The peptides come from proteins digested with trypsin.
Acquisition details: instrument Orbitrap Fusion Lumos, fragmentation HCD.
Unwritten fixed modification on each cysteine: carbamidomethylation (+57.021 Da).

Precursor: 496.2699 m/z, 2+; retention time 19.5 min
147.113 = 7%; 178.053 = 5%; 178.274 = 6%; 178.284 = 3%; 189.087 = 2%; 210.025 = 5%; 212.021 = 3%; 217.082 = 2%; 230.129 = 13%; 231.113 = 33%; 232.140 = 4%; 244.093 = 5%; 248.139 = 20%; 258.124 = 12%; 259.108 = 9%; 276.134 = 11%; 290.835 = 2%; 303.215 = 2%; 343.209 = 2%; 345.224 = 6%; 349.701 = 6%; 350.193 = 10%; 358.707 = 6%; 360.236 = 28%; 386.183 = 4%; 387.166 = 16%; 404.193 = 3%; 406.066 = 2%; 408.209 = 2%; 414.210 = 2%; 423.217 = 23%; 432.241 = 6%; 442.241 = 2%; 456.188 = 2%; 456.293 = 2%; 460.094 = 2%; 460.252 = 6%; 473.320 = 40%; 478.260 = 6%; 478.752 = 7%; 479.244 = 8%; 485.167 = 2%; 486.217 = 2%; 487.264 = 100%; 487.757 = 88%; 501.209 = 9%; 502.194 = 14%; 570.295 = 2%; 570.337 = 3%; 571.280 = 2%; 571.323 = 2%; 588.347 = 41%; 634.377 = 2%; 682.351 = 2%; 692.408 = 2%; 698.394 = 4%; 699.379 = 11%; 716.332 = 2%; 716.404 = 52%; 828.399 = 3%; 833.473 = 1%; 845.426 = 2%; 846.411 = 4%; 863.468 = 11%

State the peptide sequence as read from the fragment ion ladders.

The precursor ion at m/z 496.2699 carries charge 2+, so its neutral mass is 990.525 Da.

y series read C-terminus first; origin at water plus a proton (19.018):
y1 147.113: +128.095 = K
y2 303.215: +156.102 = R
y3 360.236: +57.021 = G
y4 473.320: +113.084 = L/I
y5 588.347: +115.027 = D
y6 716.404: +128.057 = Q
y7 863.468: +147.064 = F
Spacing between the final y ion and MH+: 128.06 = Q

Here is the b series, read from the N-terminus and starting from a proton (1.007):
b2 276.134: +275.127 = a gap that fits F + Q, or K + M(+15.99) (order open)
b3 404.193: +128.059 = Q
b(n) 845.426: +441.233 = an unread stretch
How far from the last b ion to MH+ minus water? 128.10 = K

The matched peptide is QFQDLGRK, calculated mass 990.525 Da. The mass differences alone cannot distinguish L from I.

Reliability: 0.99
Identified fragments: 487.264: p-H2O++; 487.757: p-NH3++; 716.404: y6; 588.347: y5; 473.320: y4; 360.236: y3; 423.217: b7++; 248.139: a2; 387.166: b3-NH3; 502.194: b4-NH3; 258.124: b2-H2O; 699.379: y6-NH3; 276.134: b2; 863.468: y7; 350.193: y6-NH3++; 259.108: b2-NH3; 501.209: b4-H2O; 147.113: y1; 349.701: y6-H2O++; 358.707: y6++; 432.241: y7++; 244.093: int. QD; 386.183: b3-H2O; 698.394: y6-H2O; 570.337: y5-H2O; 828.399: b7-NH3; 404.193: b3; 343.209: y3-NH3; 571.323: y5-NH3; 456.293: y4-NH3; 303.215: y2; 845.426: b7; 414.210: b7-H2O++; 442.241: int. DLGR